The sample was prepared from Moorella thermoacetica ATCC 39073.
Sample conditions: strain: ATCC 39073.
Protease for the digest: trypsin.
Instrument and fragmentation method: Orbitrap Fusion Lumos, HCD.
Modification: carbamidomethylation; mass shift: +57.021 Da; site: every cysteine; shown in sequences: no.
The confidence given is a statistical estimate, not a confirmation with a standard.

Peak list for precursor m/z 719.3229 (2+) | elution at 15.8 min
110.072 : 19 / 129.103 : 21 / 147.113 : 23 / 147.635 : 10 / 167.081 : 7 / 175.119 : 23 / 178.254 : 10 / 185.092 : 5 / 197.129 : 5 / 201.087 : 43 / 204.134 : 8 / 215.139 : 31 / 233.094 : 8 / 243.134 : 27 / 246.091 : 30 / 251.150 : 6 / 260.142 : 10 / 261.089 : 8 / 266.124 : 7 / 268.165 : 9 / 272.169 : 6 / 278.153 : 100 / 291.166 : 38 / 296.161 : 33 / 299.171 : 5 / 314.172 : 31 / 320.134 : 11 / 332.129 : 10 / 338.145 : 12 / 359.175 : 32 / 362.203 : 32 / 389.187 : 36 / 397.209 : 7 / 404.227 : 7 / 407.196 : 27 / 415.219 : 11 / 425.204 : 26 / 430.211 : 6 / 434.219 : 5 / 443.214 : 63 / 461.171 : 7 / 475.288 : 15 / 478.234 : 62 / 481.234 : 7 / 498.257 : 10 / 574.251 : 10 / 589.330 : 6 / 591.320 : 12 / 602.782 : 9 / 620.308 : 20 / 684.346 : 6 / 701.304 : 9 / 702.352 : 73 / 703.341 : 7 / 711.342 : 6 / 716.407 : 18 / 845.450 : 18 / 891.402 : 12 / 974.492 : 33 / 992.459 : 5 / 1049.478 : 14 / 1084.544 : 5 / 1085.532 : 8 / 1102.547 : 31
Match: EMQGTGNGTQQMR
Certainty: moderate, 65%
Measured neutral mass: 1436.631 Da
Identified fragments:
- 175.119: y1 +R
- 434.219: y3 +QM
- 891.402: y8
- 992.459: y9 +T
- 1049.478: y10 +G
- 261.089: b2 +EM
- 233.094: a2